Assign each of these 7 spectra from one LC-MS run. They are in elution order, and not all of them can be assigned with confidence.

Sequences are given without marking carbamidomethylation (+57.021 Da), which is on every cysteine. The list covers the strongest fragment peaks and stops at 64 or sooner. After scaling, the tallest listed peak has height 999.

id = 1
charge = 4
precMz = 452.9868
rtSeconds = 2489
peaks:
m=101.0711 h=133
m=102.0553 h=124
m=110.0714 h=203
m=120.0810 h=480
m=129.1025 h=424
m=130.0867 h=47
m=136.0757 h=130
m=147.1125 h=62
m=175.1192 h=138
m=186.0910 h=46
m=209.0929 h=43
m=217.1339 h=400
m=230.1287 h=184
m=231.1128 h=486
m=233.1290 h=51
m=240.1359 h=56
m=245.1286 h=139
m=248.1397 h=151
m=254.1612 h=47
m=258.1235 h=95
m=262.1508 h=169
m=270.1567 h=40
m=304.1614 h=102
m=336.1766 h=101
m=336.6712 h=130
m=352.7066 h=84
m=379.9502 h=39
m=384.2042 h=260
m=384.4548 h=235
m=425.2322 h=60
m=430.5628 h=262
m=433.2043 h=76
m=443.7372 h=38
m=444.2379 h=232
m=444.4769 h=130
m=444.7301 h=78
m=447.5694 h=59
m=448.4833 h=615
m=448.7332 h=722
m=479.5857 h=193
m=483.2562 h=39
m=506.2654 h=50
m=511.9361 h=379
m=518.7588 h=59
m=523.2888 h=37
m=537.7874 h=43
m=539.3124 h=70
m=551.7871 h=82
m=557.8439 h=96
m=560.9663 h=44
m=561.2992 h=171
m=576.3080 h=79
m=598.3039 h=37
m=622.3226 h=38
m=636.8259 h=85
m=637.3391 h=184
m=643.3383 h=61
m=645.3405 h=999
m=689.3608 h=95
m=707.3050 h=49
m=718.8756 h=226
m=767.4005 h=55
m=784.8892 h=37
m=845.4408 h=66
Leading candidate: QFPFPRP(ox)PHQKEER
Confidence in the match: 30%
Other possibilities: QFPFPRPP(ox)HQKEER (confidence 25%); QFPFPRPPH(ox)QKEER (confidence 15%)
Peak assignments (best match): 101.07 [a1], 102.06 [immonium E], 110.07 [immonium H], 120.08 [immonium F], 175.12 [y1], 217.13 [int FP-CO], 245.13 [int FP], 248.14 [a2], 254.16 [int PR], 258.12 [b2-H2O], 270.16 [int RP(ox)], 304.16 [y2], 336.18 [y5-H2O(2+)], 336.67 [y5-NH3(2+)], 384.20 [y12(4+)], 384.45 [y12(4+) iso1], 430.56 [y10(3+)], 433.20 [y3], 443.74 [b7(2+)], 448.48 [parent-H2O(4+)], 448.73 [parent-NH3(4+)], 479.59 [y11(3+)], 483.26 [b8-H2O(2+)], 511.94 [y12(3+)], 518.76 [y8(2+)], 551.79 [b9-H2O(2+)], 561.30 [y4], 636.83 [y10-NH3(2+)], 645.34 [y10(2+)], 689.36 [y5], 718.88 [y11(2+)], 767.40 [y12(2+)]

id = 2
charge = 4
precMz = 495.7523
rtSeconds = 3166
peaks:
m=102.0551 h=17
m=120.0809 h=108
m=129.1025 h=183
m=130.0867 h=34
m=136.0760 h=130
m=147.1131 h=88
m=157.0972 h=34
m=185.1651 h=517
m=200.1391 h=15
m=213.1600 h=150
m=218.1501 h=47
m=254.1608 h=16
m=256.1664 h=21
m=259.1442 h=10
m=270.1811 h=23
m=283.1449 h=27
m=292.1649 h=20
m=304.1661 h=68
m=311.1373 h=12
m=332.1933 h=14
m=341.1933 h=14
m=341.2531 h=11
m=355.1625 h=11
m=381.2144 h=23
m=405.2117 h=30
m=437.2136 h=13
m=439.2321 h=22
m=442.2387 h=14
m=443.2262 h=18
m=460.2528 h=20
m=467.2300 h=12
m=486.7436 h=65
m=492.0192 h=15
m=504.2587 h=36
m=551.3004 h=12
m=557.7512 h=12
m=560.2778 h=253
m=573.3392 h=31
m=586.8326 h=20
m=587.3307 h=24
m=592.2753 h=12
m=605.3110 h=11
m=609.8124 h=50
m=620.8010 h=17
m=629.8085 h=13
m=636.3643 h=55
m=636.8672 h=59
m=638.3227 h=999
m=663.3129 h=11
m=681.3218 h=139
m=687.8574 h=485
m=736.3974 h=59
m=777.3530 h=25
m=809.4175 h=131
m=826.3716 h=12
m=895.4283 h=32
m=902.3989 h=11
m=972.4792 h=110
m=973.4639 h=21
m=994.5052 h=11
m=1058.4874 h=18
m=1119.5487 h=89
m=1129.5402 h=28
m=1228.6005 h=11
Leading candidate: RPSYTN(deam)GPQEIYIQQGK
Confidence in the match: 85%
Molecular formula: C87H134N24O29
Error: +2.6 ppm
Bonds covered: 10 of 16
Residues the ladder does not order: R1-P2, N6-G7, P8-I11, Q15-G16
Peak assignments: 102.06 [immonium E], 129.10 [y1-H2O], 130.09 [y1-NH3], 136.08 [immonium Y], 147.11 [y1], 254.16 [b2], 332.19 [y3], 341.19 [b3], 442.24 [y4-H2O], 443.23 [y4-NH3], 460.25 [y4], 504.26 [b4], 557.75 [b10-NH3(2+)], 573.34 [y5], 605.31 [b5], 736.40 [y6], 777.35 [b7]

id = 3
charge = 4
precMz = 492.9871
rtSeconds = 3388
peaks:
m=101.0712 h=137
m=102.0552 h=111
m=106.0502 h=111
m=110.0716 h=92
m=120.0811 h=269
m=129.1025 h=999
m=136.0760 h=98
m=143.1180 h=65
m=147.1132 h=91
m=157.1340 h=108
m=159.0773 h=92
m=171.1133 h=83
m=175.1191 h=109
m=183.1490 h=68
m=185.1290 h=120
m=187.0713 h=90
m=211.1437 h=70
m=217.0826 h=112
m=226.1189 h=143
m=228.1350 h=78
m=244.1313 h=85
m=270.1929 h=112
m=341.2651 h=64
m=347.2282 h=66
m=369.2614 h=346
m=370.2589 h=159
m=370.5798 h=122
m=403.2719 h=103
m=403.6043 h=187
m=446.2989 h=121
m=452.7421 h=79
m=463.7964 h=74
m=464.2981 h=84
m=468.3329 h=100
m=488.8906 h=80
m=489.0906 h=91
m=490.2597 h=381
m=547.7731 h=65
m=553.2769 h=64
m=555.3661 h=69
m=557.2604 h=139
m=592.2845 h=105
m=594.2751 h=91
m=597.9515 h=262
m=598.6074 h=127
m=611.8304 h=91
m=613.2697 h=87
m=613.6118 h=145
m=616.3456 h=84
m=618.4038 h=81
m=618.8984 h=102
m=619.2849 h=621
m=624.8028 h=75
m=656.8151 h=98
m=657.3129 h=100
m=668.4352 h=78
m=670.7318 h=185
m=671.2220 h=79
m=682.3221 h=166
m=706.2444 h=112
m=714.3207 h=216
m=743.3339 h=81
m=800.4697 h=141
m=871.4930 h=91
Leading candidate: IGENKDAM(ox)DGW(ox)FRLER
Confidence in the match: 70%
Peak assignments: 102.06 [immonium E], 120.08 [immonium F], 143.12 [a2], 171.11 [b2], 175.12 [y1], 452.74 [y6-H2O(2+)], 490.26 [y7(2+)], 547.77 [y8(2+)], 557.26 [y13(3+)], 619.28 [y15(3+)], 656.82 [y10(2+)], 657.31 [y10(2+) iso1], 682.32 [y11-CH4SO(2+)], 714.32 [y11(2+)]

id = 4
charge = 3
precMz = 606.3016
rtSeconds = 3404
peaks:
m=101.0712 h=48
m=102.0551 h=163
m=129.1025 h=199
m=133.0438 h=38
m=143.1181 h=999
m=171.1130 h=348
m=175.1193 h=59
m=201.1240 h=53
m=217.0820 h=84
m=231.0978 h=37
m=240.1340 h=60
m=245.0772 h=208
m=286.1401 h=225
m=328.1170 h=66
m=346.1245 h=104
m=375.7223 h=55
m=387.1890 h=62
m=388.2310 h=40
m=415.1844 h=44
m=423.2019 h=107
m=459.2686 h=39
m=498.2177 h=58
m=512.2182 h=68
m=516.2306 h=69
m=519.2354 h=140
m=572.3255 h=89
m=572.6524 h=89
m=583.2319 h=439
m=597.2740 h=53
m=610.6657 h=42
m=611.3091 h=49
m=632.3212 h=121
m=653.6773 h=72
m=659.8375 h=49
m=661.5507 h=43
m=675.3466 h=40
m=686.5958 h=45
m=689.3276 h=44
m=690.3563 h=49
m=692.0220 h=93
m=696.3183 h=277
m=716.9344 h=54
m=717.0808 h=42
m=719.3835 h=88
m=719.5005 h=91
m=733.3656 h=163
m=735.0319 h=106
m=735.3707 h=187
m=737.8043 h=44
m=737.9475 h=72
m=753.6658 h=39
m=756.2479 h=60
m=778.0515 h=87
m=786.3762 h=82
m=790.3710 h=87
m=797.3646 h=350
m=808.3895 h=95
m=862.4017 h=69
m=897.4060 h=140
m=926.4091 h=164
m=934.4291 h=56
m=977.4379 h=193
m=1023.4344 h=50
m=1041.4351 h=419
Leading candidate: EVIHDVD(-h2o)IQPDDAAAAR
Confidence in the match: 15%
Other possibilities: EVIHD(-h2o)VDIQPDDAAAAR (confidence 15%); E(-h2o)VIHDVDIQPDDAAAAR (confidence 5%)
Peak assignments (best match): 101.07 [immonium Q], 102.06 [a1], 175.12 [y1], 201.12 [a2], 240.13 [b4(2+)], 388.23 [y4], 459.27 [y5], 675.35 [b6-H2O], 689.33 [y7], 786.38 [y8], 790.37 [b7], 897.41 [y9-NH3]

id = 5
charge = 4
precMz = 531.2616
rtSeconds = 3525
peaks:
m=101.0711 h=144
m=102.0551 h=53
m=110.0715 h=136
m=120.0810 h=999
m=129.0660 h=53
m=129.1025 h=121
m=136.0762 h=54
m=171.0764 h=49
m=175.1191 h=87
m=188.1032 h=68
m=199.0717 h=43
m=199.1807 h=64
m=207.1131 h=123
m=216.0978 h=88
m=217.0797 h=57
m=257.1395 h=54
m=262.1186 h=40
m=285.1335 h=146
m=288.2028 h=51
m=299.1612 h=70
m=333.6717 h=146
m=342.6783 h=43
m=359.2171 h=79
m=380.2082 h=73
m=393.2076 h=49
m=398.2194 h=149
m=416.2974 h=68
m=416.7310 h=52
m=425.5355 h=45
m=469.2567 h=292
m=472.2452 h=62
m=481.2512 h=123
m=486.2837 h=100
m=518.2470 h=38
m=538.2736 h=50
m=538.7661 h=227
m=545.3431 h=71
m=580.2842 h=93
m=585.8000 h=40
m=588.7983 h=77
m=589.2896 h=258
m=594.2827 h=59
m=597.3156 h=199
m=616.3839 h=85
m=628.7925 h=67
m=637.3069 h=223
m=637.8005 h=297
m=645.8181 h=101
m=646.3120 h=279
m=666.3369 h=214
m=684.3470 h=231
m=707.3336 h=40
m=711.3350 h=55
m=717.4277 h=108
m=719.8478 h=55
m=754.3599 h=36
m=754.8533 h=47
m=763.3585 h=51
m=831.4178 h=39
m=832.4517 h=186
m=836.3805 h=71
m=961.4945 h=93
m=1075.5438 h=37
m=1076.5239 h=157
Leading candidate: HFLAQSFNTN(deam)EDTAEKLR
Confidence in the match: 65%
Other possibilities: HFLAQSFN(deam)TNEDTAEKLR (confidence 35%)
Peak assignments (best match): 101.07 [immonium Q], 102.06 [immonium E], 110.07 [immonium H], 120.08 [immonium F], 175.12 [y1], 188.10 [int QS-CO], 216.10 [int QS], 257.14 [a2], 262.12 [int FN], 285.13 [b2], 288.20 [y2], 299.16 [b5(2+)], 333.67 [b6-H2O(2+)], 342.68 [b6(2+)], 359.22 [y6(2+)], 380.21 [b3-H2O], 398.22 [b3], 416.30 [y3], 416.73 [y7(2+)], 469.26 [b4], 472.25 [y8-H2O(2+)], 481.25 [y8(2+)], 538.77 [y9(2+)], 545.34 [y4], 580.28 [b5-NH3], 589.29 [y10(2+)], 597.32 [b5], 616.38 [y5], 637.31 [y11-H2O(2+)], 637.80 [y11-NH3(2+)], 646.31 [y11(2+)], 666.34 [b6-H2O], 684.35 [b6], 711.34 [y12-NH3(2+)], 717.43 [y6], 719.85 [y12(2+)], 754.36 [y13-H2O(2+)], 754.85 [y13-NH3(2+)], 763.36 [y13(2+)], 831.42 [b7], 832.45 [y7], 961.49 [y8], 1076.52 [y9]

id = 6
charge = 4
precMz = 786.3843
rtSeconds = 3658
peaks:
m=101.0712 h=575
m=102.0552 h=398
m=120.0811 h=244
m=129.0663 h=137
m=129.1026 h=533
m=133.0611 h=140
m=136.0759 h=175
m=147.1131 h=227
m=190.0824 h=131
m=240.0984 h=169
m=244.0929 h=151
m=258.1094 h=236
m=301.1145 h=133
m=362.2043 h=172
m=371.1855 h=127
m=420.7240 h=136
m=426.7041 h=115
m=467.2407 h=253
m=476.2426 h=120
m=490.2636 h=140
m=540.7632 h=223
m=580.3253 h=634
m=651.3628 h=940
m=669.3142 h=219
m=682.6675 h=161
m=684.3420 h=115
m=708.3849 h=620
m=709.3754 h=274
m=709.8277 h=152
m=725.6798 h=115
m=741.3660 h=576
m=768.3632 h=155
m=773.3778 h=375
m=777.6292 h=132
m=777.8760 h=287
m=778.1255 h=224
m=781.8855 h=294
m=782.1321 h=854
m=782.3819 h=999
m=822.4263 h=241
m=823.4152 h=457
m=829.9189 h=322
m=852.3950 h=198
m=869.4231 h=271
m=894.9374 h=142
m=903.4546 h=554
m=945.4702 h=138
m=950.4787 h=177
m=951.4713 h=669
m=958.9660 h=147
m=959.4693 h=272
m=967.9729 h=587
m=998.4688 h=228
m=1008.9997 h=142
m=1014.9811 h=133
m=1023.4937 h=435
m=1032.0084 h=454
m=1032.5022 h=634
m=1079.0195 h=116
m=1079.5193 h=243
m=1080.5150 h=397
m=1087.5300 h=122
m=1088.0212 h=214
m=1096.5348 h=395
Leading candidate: RFYLAGN(deam)QEQEFLKYQQEQGGHQSQK
Confidence in the match: 85%
Other possibilities: RFYLAGNQ(deam)EQEFLKYQQEQGGHQSQK (confidence 15%)
Molecular formula: C138H204N40O45
Error: +5.6 ppm
Bonds covered: 19 of 25
Residues the ladder does not order: R1-Y3, K14-Q16, G21-H22, S24-Q25
Peak assignments (best match): 101.07 [immonium Q], 102.06 [immonium E], 120.08 [immonium F], 129.07 [int AG], 129.10 [y1-H2O], 136.08 [immonium Y], 147.11 [y1], 240.10 [int QE-H2O], 244.09 [int N(deam)Q], 258.11 [int QE], 301.11 [int GN(deam)Q], 362.20 [y3], 371.19 [y7(2+)], 426.70 [y8-NH3(2+)], 467.24 [b3], 476.24 [b8(2+)], 490.26 [y4], 540.76 [b9(2+)], 580.33 [b4], 651.36 [b5], 669.31 [b11(2+)], 684.34 [y6], 708.38 [b6], 741.37 [y7], 773.38 [y13(2+)], 781.89 [parent-H2O(4+)], 782.13 [parent-NH3(4+)], 782.38 [parent-NH3(4+) iso1], 823.42 [b7], 829.92 [y14(2+)], 852.40 [y8-NH3], 869.42 [y8], 894.94 [y15-NH3(2+)], 903.45 [y15(2+)], 951.47 [b8], 958.97 [y16-H2O(2+)], 959.47 [y16-NH3(2+)], 967.97 [y16(2+)], 998.47 [y9], 1009.00 [b16(2+)], 1023.49 [y17-NH3(2+)], 1032.01 [y17(2+)], 1032.50 [y17(2+) iso1], 1080.52 [b9], 1087.53 [y18-H2O(2+)], 1088.02 [y18-NH3(2+)], 1096.53 [y18(2+)]

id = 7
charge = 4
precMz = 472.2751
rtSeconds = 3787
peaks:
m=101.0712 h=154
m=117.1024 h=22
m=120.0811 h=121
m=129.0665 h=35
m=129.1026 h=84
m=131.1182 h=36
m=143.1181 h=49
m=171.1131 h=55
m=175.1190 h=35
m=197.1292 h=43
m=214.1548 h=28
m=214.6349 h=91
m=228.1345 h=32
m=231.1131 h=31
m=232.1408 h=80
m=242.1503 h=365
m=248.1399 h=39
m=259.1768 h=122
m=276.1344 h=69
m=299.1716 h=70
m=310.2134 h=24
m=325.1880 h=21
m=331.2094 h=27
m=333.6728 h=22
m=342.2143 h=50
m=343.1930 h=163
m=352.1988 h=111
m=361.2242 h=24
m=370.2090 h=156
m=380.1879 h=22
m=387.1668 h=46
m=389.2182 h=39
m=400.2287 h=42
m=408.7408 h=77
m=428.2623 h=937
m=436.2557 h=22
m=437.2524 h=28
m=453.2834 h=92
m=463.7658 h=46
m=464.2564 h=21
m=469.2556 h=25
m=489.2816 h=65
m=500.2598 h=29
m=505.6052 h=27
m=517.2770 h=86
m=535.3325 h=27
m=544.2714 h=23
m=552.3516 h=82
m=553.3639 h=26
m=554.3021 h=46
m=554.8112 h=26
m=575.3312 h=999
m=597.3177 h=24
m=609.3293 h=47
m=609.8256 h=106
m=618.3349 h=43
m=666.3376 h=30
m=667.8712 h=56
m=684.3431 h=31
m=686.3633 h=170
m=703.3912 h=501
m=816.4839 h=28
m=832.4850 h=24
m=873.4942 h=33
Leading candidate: NKPLVVQFQKVDK(me)ESL
Confidence in the match: 10%
Other possibilities: NKPLVVQFQK(me)VDKESL (confidence 10%); NKPLVVQFQKVD(me)KESL (confidence 10%); NKPLVVQFQKVDKE(me)SL (confidence 10%)
Peak assignments (best match): 101.07 [immonium Q], 120.08 [immonium F], 436.26 [b4-NH3], 453.28 [b4], 552.35 [b5], 554.30 [y9(2+)], 609.33 [y10-H2O(2+)], 609.83 [y10-NH3(2+)], 618.33 [y10(2+)], 667.87 [y11(2+)], 832.49 [y7]

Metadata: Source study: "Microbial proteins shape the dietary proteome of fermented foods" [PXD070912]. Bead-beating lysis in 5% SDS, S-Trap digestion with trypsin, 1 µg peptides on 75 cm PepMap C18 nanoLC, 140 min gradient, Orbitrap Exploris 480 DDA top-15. Recorded for this sample: material: tempeh; extract: SDS lysate, S-Trap tryptic peptides. Proteins were digested with trypsin. The instrument in this experiment was Orbitrap Exploris 480; ions were fragmented by HCD.